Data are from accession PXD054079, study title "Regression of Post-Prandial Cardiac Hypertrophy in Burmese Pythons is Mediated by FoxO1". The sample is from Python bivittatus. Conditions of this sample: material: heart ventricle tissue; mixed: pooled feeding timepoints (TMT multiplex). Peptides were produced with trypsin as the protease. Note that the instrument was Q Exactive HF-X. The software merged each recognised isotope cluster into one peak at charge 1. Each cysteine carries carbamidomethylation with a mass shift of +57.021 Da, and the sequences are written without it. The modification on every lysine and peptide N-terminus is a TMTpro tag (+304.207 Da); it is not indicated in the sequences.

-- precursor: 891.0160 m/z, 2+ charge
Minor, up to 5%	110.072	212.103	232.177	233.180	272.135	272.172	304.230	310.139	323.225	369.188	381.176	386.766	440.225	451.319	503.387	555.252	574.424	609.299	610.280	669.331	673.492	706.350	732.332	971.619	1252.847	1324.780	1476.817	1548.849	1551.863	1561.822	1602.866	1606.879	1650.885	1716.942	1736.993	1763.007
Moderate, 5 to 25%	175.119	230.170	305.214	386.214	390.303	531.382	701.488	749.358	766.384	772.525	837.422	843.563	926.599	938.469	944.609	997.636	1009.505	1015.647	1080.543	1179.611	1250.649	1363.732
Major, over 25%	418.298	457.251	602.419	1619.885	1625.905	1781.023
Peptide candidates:
1. LLAVAATAPPDAPNR, 0.99
Chemical formula: C73[13C]7H134N20[15N]2O23 | Mass error: +0.4 ppm | Intensity explained: 78% | Bond coverage: 12 of 14 | Source protein: Vinculin (VCL, A0A9F2N7E9) | Precursor neutral mass: 1780.017 Da | Order not shown by the fragments: P10-D11, P13-N14
Interpreted peaks: y1 = 175.119, int(PN) = 212.103, y2-NH3 = 272.135, whole tag = 305.214, int(PPD) = 310.139, y3-NH3 = 369.188, int(APPD) = 381.176, y3 = 386.214, a1 = 390.303, b1 = 418.298, y4-NH3 = 440.225, y4 = 457.251, a2 = 503.387, b2 = 531.382, y5-NH3 = 555.252, a3 = 574.424, b3 = 602.419, y6 = 669.331, a4 = 673.492, b4 = 701.488, y7-NH3 = 749.358, y7 = 766.384, b5 = 772.525, y8 = 837.422, b6 = 843.563, b7-H2O = 926.599, y9 = 938.469, b7 = 944.609, b8-H2O = 997.636, y10 = 1009.505, b8 = 1015.647, y11 = 1080.543, y12 = 1179.611, y13 = 1250.649, b11 = 1324.780, y14 = 1363.732, parent = 1781.023